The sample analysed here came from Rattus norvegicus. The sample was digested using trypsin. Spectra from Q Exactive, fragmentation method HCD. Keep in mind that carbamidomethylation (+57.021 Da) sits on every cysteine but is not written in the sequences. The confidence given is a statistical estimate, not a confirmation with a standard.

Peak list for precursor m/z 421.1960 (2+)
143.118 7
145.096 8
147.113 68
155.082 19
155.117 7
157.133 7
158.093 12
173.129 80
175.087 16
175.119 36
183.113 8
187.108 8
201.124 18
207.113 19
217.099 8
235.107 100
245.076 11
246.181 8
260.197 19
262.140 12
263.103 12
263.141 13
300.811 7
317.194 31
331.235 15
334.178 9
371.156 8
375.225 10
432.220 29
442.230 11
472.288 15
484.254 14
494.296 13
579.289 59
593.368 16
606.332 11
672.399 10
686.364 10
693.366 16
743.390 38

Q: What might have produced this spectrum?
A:
- DFFDAAR (0.95)

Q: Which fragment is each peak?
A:
175.12,y1
317.19,y3
432.22,y4
579.29,y5
263.10,b2
158.09,y1-NH3
235.11,a2

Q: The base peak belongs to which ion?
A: Ion: a2. m/z: 235.107. Corresponds to the first 2 residues (DF), charge 1+, minus CO.

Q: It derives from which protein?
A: GPI ethanolamine phosphate transferase 1 (Pign, A6JST6), residues 184 to 190 (shared; other genes: 1).

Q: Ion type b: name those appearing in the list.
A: b2.